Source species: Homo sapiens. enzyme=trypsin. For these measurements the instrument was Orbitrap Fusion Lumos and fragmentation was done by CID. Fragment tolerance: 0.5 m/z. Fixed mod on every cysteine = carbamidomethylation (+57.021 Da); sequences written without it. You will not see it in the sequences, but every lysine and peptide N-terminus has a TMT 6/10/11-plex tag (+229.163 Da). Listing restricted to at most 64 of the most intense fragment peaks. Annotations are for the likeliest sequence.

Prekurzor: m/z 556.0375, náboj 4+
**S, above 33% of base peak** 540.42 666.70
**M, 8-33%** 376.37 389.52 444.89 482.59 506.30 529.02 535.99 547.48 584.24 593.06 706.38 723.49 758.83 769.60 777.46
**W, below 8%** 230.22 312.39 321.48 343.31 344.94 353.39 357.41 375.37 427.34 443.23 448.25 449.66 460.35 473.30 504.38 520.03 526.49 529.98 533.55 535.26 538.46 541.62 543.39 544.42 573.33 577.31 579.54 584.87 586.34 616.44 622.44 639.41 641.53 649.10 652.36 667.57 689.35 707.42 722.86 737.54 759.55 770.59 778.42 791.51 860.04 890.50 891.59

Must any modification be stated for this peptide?
Yes. On the peptide: oxidation on M2.

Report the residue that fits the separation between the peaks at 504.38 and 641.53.
The spacing of 137.15 matches histidine (H), whose residue mass is 137.06.

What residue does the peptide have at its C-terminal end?
It is lysine (K).

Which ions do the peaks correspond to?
{"376.37": "y_1", "504.38": "y_2", "641.53": "y_3", "529.02": "y_6^2", "593.06": "y_7^2", "666.70": "y_8^2", "444.89": "y_8^3", "482.59": "y_9^3", "758.83": "y_10^2", "506.30": "y_10^3", "448.25": "b_2", "577.31": "b_3", "706.38": "b_4", "777.46": "b_5", "890.50": "b_6", "707.42": "b_4 13C", "778.42": "b_5 13C"}

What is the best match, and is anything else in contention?
- AM[+15.9949]EEALFQHFMHQK, very high, 99%

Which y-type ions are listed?
y1, y2, y3, y6, y7, y8, y9 and y10.